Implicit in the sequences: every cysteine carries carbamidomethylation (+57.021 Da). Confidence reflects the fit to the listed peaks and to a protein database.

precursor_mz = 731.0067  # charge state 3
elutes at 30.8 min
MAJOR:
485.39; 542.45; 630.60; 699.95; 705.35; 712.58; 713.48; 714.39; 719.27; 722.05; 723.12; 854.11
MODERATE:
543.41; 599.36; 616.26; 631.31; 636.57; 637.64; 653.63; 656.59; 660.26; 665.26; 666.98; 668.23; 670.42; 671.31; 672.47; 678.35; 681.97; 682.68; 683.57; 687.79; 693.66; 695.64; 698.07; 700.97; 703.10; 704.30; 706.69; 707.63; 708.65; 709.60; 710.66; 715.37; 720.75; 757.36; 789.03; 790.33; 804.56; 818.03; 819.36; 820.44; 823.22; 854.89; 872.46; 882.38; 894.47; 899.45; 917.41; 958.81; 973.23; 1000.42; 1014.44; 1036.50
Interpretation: TQESGLDTEETQDSQGPLQK - high
PTMs: none | Chemical formula: C88H143N25O40 | Theoretical neutral mass: 2189.9924 Da | Mass error: +2.7 ppm | Cleavages seen: 6 of 19 | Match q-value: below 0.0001 | Taxon: Rattus norvegicus | Observed mass: 2189.998 Da | Order not shown by the fragments: T1-T11, P17-K20
Identified fragments: {"854.11": "b16++", "485.39": "y4+", "542.45": "y5+", "616.26": "b6+ or y11++", "670.42": "y6+", "1000.42": "y9+", "757.36": "y7+", "872.46": "y8+", "543.41": "y5+ iso1"}

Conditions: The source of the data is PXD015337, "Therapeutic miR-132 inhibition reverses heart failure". Sample organism: Rattus norvegicus. Experimental condition: material: neonatal rat cardiomyocytes, membrane protein fraction. Enzyme used for proteolysis: trypsin. Spectra from Orbitrap Fusion Lumos. Expect fragment mass errors of up to 0.5 m/z.